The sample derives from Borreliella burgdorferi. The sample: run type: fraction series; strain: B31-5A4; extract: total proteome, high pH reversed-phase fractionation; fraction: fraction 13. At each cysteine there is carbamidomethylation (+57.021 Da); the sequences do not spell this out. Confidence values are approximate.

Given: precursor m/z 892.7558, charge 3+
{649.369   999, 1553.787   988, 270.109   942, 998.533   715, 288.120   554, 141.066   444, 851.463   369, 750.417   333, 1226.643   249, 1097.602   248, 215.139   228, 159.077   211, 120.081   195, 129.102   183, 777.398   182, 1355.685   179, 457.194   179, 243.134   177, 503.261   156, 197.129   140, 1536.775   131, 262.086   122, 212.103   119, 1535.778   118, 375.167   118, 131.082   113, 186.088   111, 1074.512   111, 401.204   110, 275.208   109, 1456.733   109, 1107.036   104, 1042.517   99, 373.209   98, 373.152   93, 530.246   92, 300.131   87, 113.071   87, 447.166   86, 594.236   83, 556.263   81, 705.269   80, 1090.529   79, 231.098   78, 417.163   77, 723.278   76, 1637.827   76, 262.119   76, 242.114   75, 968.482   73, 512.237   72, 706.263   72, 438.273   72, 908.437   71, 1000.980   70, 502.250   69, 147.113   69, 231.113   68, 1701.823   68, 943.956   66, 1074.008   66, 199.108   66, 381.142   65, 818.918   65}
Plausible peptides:
1. GTEIEFNANM(ox)PTEEVFTTPNYKK: 0.99
Mods: oxidation on M10 | Elemental formula: C118H178N28O41S | Theoretical neutral mass: 2675.2425 Da | Error: +1.1 ppm | Bond coverage: 16 of 22 | Precursor neutral mass: 2675.246 Da | Residues the ladder does not order: G1-T2, F6-M10, P19-N20
Annotation:
147.113: y1
275.208: y2
438.273: y3
649.369: y5
750.417: y6
851.463: y7
998.533: y8
1097.602: y9
1226.643: y10
1355.685: y11
1456.733: y12
1553.787: y13
777.398: y13++
1074.008: y18++
159.077: b2
288.120: b3
401.204: b4
530.246: b5
129.102: y1-H2O
1535.778: y13-H2O
141.066: b2-H2O
270.109: b3-H2O
512.237: b5-H2O
131.082: a2
373.209: a4
502.250: a5
186.088: internal NA
199.108: internal PT
212.103: internal PN
215.139: internal EI-CO
231.098: internal TE
243.134: internal EI
262.086: internal NM(ox)
262.119: internal FN
300.131: internal NAN
375.167: internal PNY
447.166: internal NANM(ox)
457.194: internal PTEE
503.261: internal PNYK
556.263: internal PTEEV
120.081: imm F
1074.512: y18++ M+1
1536.775: y13-H2O M+1